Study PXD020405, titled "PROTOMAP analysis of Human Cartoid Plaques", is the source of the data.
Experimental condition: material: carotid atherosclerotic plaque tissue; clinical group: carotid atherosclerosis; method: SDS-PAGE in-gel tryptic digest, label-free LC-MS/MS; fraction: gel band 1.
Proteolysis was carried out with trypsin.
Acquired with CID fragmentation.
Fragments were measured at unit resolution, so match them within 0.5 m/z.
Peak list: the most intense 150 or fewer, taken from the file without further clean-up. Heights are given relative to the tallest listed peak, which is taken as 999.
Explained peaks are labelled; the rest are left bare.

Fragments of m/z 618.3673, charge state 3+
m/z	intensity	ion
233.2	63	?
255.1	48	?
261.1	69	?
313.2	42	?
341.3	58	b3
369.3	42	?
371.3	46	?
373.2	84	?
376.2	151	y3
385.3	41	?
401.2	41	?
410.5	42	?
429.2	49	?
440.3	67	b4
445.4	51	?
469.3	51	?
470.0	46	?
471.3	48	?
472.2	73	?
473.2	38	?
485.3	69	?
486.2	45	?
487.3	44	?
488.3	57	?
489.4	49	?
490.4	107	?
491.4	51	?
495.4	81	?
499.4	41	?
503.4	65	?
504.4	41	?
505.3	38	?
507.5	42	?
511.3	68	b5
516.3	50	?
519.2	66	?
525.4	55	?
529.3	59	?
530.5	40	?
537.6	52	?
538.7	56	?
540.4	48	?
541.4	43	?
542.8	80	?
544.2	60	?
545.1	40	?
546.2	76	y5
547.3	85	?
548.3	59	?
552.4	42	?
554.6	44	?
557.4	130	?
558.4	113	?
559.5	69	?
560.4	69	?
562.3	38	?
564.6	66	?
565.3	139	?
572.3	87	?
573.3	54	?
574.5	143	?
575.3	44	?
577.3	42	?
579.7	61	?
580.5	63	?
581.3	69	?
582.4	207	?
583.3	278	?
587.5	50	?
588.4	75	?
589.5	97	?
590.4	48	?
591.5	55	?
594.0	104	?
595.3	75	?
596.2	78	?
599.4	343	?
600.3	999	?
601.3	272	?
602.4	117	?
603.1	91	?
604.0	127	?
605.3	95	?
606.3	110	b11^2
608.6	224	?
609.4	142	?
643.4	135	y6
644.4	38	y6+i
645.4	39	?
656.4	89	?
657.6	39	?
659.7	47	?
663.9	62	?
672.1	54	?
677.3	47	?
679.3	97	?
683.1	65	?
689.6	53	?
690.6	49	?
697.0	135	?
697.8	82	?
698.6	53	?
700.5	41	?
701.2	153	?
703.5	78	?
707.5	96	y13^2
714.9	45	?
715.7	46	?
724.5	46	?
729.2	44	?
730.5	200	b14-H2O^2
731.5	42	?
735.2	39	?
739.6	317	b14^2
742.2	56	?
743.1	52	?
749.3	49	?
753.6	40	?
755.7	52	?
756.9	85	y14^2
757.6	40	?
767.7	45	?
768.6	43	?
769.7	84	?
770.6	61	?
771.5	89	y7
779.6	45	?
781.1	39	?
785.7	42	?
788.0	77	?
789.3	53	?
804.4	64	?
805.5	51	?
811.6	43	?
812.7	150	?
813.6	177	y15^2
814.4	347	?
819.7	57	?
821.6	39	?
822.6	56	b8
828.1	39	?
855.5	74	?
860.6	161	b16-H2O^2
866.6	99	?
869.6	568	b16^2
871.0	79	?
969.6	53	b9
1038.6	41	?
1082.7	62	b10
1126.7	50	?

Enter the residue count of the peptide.
It contains 17 residues.

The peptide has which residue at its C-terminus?
It is proline (P).

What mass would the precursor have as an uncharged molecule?
M = (m/z − 1.00728) × 3 = 1852.080 Da.

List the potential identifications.
1. LNLVATPLFLKPGIPYP - high, 99%

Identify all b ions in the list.
b3, b4, b5, b8, b9, b10, b11, b14 and b16.

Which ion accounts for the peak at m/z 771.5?
The ion observed at m/z 771.5 is y7. It represents the last 7 residues (KPGIPYP), charge 1+.